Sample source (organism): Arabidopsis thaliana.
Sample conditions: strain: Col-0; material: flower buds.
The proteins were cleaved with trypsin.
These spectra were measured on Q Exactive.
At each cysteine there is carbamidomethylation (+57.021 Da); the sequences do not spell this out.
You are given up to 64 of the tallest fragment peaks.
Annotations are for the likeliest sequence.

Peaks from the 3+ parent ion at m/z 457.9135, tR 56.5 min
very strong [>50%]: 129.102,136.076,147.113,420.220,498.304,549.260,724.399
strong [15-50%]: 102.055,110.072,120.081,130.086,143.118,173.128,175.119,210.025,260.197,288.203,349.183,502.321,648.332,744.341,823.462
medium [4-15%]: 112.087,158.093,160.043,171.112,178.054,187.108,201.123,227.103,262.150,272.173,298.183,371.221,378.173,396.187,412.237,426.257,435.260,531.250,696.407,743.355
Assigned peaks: 175.119 [y1 +R], 262.150 [y2 +S], 349.183 [y3 +S], 420.220 [y4 +A], 549.260 [y5 +E], 648.332 [y6 +V], 498.304 [b4], 298.183 [b5^2 +P], 724.399 [b6 +E], 823.462 [b7 +V], 412.237 [b7^2], 158.093 [y1-NH3], 531.250 [y5-H2O], 120.081 [b2-NH3^2], 696.407 [a6], 227.103 [internal-EP], 102.055 [immonium E], 112.087 [immonium R-NH3]
Best hit: VRLEPEVEASSR (99%)
Intensity explained: 47%
Observed mass: 1370.719 Da
Residues the ladder does not order: V1-E4